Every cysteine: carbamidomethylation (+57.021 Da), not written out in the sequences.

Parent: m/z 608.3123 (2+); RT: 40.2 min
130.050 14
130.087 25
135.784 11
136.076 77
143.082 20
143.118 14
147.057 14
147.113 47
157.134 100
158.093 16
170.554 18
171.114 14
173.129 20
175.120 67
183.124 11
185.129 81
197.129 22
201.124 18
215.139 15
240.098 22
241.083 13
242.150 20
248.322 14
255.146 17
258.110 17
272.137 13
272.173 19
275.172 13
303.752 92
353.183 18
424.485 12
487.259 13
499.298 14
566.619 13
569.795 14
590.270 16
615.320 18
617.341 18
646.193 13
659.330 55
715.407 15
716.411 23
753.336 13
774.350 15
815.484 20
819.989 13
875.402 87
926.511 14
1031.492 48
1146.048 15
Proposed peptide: ALGVTDCLNPR
Probability correct: 99%
Mods: only the fixed ones | Intensity explained: 46% | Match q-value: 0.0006 | Observed mass: 1214.610 Da
Ions assigned: 143.118 (int LG-CO), 157.134 (a2), 158.093 (y1-NH3), 171.114 (int LG), 173.129 (int VT-CO), 175.120 (y1), 185.129 (b2), 201.124 (int VT), 242.150 (b3), 255.146 (y2-NH3), 272.173 (y2), 499.298 (y4), 659.330 (y5), 774.350 (y6), 875.402 (y7), 1031.492 (y9)

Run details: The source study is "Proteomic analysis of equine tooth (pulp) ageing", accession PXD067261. Sample source (organism): Equus caballus. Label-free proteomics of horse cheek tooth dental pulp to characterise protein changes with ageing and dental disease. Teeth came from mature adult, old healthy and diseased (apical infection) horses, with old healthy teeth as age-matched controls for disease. Sample details: material: dental pulp of cheek tooth; extract: guanidine hydrochloride extract. Proteins were subjected to digestion with trypsin. Instrument = Q Exactive HF.